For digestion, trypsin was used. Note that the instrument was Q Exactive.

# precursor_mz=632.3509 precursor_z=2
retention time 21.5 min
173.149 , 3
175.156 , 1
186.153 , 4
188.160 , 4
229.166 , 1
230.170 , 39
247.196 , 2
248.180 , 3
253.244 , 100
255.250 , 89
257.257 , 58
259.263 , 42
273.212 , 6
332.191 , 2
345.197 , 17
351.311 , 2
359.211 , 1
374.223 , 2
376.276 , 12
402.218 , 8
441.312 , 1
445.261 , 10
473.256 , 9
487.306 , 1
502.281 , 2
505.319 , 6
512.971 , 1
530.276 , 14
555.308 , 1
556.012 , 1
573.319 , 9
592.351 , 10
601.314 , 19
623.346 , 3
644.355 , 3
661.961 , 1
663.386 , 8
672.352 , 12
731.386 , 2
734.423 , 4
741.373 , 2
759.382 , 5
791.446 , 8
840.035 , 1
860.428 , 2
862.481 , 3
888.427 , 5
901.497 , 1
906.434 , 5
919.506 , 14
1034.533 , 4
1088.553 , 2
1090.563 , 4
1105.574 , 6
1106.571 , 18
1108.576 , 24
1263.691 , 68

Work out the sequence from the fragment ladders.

The neutral mass is 1262.687 Da for the 2+ precursor at m/z 632.3509.

In the y series, reading runs from the C-terminus and begins at water plus a proton (19.018):
y1 376.276: +357.258 = K(+229.16)
y2 505.319: +129.043 = E
y3 592.351: +87.032 = S
y4 663.386: +71.035 = A
y5 734.423: +71.037 = A
y6 791.446: +57.023 = G
y7 862.481: +71.035 = A
y8 919.506: +57.025 = G
Difference between MH+ and the last y ion: 344.19 = D with the terminal +229.16

b series, N-terminal end first, starting from the mass of a proton (1.007):
b1 345.197: +344.190 = D with the terminal +229.16
b2 402.218: +57.021 = G
b3 473.256: +71.038 = A
b4 530.276: +57.020 = G
b5 601.314: +71.038 = A
b6 672.352: +71.038 = A
b7 759.382: +87.030 = S
b8 888.427: +129.045 = E
Final b -> MH+ less water: 357.26 = K(+229.16)

Record: peptide (tmt)-DGAGAASEK(tmt), matched; mass 1262.687 Da, calculated.

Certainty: 99%
What each peak is: intact tag = 230.170, b1 = 345.197, a2 = 374.223, y1 = 376.276, b2 = 402.218, a3 = 445.261, b3 = 473.256, y2-H2O = 487.306, a4 = 502.281, y2 = 505.319, b4 = 530.276, a5 = 573.319, y3 = 592.351, b5 = 601.314, precursor-H2O++ = 623.346, a6 = 644.355, y4 = 663.386, b6 = 672.352, a7 = 731.386, y5 = 734.423, b7-H2O = 741.373, b7 = 759.382, y6 = 791.446, a8 = 860.428, y7 = 862.481, b8 = 888.427, y8-H2O = 901.497, y8 = 919.506, precursor = 1263.691